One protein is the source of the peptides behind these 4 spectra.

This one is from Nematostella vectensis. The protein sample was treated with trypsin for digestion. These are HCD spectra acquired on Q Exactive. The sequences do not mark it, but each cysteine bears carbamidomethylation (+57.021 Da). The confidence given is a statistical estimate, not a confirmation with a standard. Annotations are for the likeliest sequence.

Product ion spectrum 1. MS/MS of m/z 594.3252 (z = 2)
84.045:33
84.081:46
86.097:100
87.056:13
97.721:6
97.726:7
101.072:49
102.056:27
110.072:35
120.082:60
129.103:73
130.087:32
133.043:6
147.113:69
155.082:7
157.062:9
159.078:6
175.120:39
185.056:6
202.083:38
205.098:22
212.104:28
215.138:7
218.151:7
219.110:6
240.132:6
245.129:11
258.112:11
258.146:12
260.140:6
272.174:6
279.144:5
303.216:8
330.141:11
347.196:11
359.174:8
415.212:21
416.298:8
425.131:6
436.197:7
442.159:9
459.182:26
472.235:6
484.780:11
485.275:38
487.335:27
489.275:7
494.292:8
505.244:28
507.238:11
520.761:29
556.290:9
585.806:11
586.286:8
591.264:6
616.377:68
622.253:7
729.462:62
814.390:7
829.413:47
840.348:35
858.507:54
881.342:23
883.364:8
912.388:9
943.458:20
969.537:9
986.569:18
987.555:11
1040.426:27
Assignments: y1 at 175.120 | y2 at 303.216 | y3 at 416.298 | y4 at 487.335 | y5 at 616.377 | y6 at 729.462 | y7 at 858.507 | y8 at 986.569 | b2 at 202.083 | b3 at 330.141 | b4 at 459.182 | y8-NH3 at 969.537 | y8-H2O²⁺ at 484.780 | y8-NH3²⁺ at 485.275 | b2-NH3 at 185.056 | b4-NH3 at 442.159 | precursor-NH3²⁺ at 585.806 | imm E-H2O at 84.045 | imm K-NH3 at 84.081 | imm L/I at 86.097 | imm N at 87.056 | imm Q at 101.072 | imm E at 102.056
Shortlist: {"SNQEIEAIKR": 0.99}

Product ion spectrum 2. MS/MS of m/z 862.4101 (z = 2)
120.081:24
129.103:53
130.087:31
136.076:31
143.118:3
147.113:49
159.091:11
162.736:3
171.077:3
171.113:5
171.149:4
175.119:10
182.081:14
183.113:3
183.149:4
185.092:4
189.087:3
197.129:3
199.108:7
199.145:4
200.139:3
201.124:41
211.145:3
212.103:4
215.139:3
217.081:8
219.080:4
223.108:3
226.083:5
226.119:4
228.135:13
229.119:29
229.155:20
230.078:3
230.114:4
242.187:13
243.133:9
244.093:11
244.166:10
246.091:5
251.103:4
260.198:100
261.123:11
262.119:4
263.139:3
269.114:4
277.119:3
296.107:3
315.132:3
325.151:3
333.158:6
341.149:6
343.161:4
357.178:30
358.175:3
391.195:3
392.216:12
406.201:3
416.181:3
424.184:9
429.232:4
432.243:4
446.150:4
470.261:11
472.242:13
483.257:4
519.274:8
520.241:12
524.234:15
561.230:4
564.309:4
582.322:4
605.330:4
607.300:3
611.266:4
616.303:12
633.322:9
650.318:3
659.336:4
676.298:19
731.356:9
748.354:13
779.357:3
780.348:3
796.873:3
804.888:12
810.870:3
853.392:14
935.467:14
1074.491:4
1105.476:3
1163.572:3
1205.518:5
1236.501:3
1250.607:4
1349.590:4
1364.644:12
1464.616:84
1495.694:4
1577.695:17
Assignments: y1 at 147.113 | y2 at 260.198 | y4 at 432.243 | y5 at 519.274 | y6 at 650.318 | y7 at 779.357 | y8 at 935.467 | y10 at 1163.572 | y11 at 1250.607 | y12 at 1364.644 | y13 at 1495.694 | y13²⁺ at 748.354 | y14²⁺ at 804.888 | b2 at 229.119 | b5 at 561.230 | b9 at 1074.491 | b10 at 1205.518 | b12 at 1349.590 | b13 at 1464.616 | b14 at 1577.695 | y1-H2O at 129.103 | y1-NH3 at 130.087 | y2-H2O at 242.187 | b14-H2O²⁺ at 780.348 | a2 at 201.124 | precursor-H2O²⁺ at 853.392 | internal MS at 219.080 | internal MN at 246.091
Shortlist: {"DIMNSIDREMSGDLK": 0.99}

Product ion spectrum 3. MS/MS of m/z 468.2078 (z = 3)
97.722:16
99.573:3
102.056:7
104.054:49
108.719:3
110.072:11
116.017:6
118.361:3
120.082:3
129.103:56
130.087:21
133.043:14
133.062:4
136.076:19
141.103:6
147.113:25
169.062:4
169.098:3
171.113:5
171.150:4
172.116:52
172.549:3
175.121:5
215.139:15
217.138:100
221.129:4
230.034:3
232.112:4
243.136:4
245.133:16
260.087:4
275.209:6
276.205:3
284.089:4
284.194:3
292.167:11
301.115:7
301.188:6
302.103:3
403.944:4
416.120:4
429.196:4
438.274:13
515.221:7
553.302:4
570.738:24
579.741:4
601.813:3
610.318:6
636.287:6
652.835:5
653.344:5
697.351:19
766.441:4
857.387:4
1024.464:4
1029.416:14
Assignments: y1 at 147.113 | y2 at 275.209 | y3 at 438.274 | y4 at 553.302 | y5 at 610.318 | y6 at 697.351 | y7 at 857.387 | y7²⁺ at 429.196 | y9²⁺ at 515.221 | y10²⁺ at 579.741 | y11²⁺ at 636.287 | b2 at 245.133 | y1-H2O at 129.103 | y1-NH3 at 130.087 | y10-H2O²⁺ at 570.738 | a2 at 217.138 | internal IE-CO at 215.139 | internal IE at 243.136 | internal SGD at 260.087 | internal YK at 292.167 | imm E at 102.056 | imm M at 104.054 | imm C(cam) at 133.043 | imm Y at 136.076
Shortlist: {"MIEGDCSGDYKK": 0.99}

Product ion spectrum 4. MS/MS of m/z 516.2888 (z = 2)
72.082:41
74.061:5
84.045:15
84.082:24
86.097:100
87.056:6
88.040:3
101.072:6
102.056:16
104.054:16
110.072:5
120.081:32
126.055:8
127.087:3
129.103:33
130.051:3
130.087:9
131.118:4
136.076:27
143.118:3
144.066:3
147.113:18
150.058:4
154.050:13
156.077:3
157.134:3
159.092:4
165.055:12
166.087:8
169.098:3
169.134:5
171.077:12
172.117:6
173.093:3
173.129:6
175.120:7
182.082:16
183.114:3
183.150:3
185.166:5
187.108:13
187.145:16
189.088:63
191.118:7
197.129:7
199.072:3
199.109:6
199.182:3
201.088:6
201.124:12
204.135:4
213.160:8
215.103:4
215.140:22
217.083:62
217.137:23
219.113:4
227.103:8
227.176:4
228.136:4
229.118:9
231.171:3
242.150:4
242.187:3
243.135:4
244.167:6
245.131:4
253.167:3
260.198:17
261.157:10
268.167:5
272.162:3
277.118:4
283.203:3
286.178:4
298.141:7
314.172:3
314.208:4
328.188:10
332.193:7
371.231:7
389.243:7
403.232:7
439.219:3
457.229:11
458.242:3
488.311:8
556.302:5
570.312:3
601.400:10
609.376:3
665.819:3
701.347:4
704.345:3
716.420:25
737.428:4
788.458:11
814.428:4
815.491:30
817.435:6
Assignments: y1 at 147.113 | y2 at 260.198 | y3 at 389.243 | y4 at 488.311 | y5 at 601.400 | y6 at 716.420 | y7 at 815.491 | b2 at 217.083 | y1-H2O at 129.103 | y1-NH3 at 130.087 | y2-H2O at 242.187 | y3-H2O at 371.231 | b2-H2O at 199.072 | b3-H2O at 298.141 | a2 at 189.088 | internal VDL at 328.188 | internal EVDL at 457.229 | imm V at 72.082 | imm E-H2O at 84.045 | imm K-NH3 at 84.082 | imm L/I at 86.097 | imm D at 88.040 | imm E at 102.056
Shortlist: {"SEVDLVEIK": 0.99}

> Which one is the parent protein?
Annexin (NEMVEDRAFT_v1g195888, A7T6G0).

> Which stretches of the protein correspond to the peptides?
SNQEIEAIKR (91-100), DIMNSIDREMSGDLK (193-207), SEVDLVEIK (250-258), MIEGDCSGDYKK (272-283).

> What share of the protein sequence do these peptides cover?
16% of the sequence (46 out of 292 residues).